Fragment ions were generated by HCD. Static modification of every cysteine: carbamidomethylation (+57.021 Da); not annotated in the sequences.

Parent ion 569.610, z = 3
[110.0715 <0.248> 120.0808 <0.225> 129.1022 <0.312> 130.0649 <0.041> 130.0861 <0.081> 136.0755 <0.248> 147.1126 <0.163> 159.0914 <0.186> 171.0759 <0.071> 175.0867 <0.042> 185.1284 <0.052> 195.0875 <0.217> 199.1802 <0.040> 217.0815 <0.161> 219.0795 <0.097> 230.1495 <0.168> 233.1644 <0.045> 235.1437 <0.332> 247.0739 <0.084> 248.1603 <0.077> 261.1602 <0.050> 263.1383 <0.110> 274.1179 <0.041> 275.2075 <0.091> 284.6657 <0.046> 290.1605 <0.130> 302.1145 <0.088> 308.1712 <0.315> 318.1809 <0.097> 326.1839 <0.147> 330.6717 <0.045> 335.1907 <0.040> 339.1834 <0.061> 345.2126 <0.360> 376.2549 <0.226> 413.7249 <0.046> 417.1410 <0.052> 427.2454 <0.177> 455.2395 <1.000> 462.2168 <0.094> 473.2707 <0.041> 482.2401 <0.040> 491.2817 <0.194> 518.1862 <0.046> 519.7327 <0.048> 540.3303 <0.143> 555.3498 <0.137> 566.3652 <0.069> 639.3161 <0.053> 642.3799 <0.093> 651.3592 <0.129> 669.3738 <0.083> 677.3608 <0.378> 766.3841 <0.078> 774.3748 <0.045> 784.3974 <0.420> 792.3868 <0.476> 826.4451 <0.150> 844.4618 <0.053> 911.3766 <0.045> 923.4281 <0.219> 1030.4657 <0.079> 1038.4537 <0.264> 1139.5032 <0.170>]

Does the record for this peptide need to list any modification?
No, none to report.

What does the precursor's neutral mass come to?
(m/z − 1.00728) × 3 = 1705.808 Da.

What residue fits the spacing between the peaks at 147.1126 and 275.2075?
Observed 128.0949, residue mass 128.0950, matched to lysine (K).

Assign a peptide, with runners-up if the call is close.
HGLFITDMDWDTKK - 0.99

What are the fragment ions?
y1 147.1126, y2 275.2075, y3 376.2549, y4 491.2817, y5 677.3608, y5^2 339.1834, y6 792.3868, y7 923.4281, y7^2 462.2168, y8 1038.4537, y8^2 519.7327, y9 1139.5032, b2 195.0875, b3 308.1712, b4 455.2395, b5^2 284.6657, b6 669.3738, b6^2 335.1907, b7 784.3974, b9 1030.4657, y1-18 129.1022, y1-17 130.0861, y4-18 473.2707, y5-17^2 330.6717, y6-18 774.3748, b3-18 290.1605, b6-18 651.3592, b6-18^2 326.1839, b7-18 766.3841, a4 427.2454, internal TD 217.0815, internal DM-28 219.0795, internal TK 230.1495, internal LF-28 233.1644, internal DM 247.0739, internal LF 261.1602, internal DW-28 274.1179, internal DW 302.1145, internal GLF 318.1809, internal DWD 417.1410, internal DWDT 518.1862, Imm-H 110.0715, Imm-F 120.0808, Imm-W 159.0914

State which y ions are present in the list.
y1, y2, y3, y4, y5, y6, y7, y8 and y9.

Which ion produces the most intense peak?
m/z 455.2395 corresponds to b4, i.e. the first 4 residues (HGLF), charge 1+.